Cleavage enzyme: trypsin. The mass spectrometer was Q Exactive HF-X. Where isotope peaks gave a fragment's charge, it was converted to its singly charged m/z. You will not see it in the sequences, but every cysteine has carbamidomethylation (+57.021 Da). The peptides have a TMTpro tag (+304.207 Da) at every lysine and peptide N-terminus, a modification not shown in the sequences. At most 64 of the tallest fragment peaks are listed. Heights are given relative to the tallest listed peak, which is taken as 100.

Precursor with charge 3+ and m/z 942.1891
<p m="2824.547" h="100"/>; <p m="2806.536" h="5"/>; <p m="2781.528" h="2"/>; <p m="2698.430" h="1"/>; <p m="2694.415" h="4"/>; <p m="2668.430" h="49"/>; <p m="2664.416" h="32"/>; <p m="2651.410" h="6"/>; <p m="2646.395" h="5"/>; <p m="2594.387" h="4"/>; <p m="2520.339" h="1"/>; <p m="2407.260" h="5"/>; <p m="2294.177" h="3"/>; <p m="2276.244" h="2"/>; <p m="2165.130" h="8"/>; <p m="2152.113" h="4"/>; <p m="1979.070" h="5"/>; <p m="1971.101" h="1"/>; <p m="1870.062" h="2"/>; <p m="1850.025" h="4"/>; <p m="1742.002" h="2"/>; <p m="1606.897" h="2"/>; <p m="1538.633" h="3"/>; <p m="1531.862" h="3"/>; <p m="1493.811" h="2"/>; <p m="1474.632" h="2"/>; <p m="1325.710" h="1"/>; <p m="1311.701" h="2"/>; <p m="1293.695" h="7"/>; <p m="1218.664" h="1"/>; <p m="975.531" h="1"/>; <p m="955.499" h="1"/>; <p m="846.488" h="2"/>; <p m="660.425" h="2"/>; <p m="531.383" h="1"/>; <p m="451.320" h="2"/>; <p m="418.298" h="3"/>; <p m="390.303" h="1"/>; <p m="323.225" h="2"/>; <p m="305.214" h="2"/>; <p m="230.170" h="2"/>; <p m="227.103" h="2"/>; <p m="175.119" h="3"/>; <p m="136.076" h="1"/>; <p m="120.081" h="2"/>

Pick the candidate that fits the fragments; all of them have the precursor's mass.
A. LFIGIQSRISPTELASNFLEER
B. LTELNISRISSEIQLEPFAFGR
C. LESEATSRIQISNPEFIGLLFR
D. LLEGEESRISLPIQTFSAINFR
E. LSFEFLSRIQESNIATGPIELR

D: LLEGEESRISLPIQTFSAINFR. Looking at matched b and y ions, we get 4 for A, 5 for B, 4 for C, 21 for D and 5 for E.

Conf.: 99%
Identified fragments:
120.081  F immonium
175.119  y1
305.214  tag ion
390.303  a1
418.298  b1
531.383  b2
660.425  b3
846.488  b5
955.499  y8
975.531  b6
1218.664  b8
1293.695  y11
1493.811  y13
1531.862  b11
1606.897  y14
1742.002  b13
1850.025  y16
1870.062  b14
1971.101  b15
1979.070  y17
2165.130  y19
2276.244  b18
2294.177  y20
2407.260  y21
2824.547  prec